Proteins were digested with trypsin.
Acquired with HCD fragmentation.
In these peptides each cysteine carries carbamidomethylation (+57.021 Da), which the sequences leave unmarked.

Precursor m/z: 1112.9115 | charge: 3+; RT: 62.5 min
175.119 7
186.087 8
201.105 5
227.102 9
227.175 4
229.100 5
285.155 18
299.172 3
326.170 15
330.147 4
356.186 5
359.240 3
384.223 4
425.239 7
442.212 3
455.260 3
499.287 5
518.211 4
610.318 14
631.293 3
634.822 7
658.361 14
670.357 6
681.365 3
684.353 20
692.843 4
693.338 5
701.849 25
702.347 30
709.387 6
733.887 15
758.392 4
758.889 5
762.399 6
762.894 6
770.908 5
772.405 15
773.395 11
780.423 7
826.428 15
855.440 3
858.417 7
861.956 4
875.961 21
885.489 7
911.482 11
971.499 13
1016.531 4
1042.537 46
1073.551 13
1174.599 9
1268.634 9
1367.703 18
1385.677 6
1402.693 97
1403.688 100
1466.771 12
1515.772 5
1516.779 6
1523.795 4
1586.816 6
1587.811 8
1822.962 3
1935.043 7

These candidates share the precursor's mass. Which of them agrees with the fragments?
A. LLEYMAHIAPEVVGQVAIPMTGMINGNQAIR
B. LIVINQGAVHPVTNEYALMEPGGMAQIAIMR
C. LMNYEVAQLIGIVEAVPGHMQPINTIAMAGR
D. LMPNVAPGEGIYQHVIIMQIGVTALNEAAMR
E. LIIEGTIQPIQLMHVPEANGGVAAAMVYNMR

Answer: A

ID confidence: confident, 99%
Interpreted peaks: 175.119 -> y1, 186.087 -> internal GQ, 201.105 -> internal PM-CO, 227.102 -> internal PE, 227.175 -> b2, 229.100 -> internal PM, 285.155 -> internal VGQ, 299.172 -> internal QVA, 326.170 -> internal PEV, 330.147 -> internal PMT, 359.240 -> y3, 384.223 -> internal VVGQ, 425.239 -> internal PEVV, 518.211 -> internal PMTGM, 610.318 -> internal PEVVGQ, 631.293 -> internal PMTGMI, 634.822 -> b11 2+, 658.361 -> y6, 684.353 -> b12 2+, 692.843 -> y13-H2O 2+, 693.338 -> y13-NH3 2+, 701.849 -> y13 2+, 702.347 -> y13 2+ 13C, 733.887 -> b13 2+, 758.392 -> y14 2+, 758.889 -> y14 2+ 13C, 762.399 -> b14 2+, 762.894 -> b14 2+ 13C, 772.405 -> y7, 826.428 -> b15 2+, 858.417 -> b7, 875.961 -> b16 2+, 885.489 -> y8, 911.482 -> b17 2+, 971.499 -> b8, 1016.531 -> y9, 1042.537 -> b9, 1073.551 -> y10, 1174.599 -> y11, 1268.634 -> b11, 1367.703 -> b12, 1385.677 -> y13-NH3, 1402.693 -> y13, 1403.688 -> y13 13C, 1466.771 -> b13, 1515.772 -> y14, 1516.779 -> y14 13C, 1523.795 -> b14, 1586.816 -> y15, 1587.811 -> y15 13C, 1935.043 -> b18